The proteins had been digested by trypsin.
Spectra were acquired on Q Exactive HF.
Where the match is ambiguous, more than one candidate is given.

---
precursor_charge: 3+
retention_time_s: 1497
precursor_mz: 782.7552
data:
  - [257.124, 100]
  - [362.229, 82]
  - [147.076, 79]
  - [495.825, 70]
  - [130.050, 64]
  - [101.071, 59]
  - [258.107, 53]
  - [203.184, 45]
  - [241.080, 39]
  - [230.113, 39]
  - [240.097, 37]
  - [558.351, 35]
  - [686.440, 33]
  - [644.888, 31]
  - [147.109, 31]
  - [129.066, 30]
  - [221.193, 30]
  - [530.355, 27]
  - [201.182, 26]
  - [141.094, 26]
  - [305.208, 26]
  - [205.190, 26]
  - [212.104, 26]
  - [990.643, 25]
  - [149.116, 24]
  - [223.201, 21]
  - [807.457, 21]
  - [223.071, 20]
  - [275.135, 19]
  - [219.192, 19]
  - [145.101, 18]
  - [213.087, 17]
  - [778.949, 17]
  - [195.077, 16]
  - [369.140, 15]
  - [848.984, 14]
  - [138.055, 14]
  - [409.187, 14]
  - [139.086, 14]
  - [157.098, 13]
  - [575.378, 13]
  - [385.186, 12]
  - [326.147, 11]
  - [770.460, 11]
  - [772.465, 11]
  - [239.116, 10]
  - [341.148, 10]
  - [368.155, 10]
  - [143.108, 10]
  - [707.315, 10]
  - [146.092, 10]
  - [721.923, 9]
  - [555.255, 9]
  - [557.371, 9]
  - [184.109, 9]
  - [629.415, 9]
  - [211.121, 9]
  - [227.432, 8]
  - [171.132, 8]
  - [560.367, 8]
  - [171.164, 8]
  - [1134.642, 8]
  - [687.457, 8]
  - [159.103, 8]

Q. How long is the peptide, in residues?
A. Peptide length = 19 residues.

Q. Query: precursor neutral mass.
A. The neutral mass is 2345.244 Da, from (m/z − 1.00728) × 3.

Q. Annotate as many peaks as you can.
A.
257.12 y2-H2O
362.23 b1
147.08 y1
495.83 b4 2+
130.05 y1-NH3
101.07 immonium Q
258.11 y2-NH3
558.35 b3
644.89 b8 2+
129.07 y1-H2O
530.36 a3
305.21 intact tag
990.64 b4
807.46 b13 2+
275.14 y2
778.95 b12 2+
848.98 b14-H2O 2+
721.92 b10 2+

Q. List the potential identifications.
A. (itraq8)-GPVK(itraq8)PSGGPGGGGTQTQQQ
Confidence in the match: 0.99

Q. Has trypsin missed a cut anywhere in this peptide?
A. It has none.

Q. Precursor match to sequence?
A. The calculated m/z comes out at 782.7589, for an error of -4.7 ppm.

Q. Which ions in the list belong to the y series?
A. y1 and y2.

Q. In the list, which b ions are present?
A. b1, b3, b4, b8, b10, b12 and b13.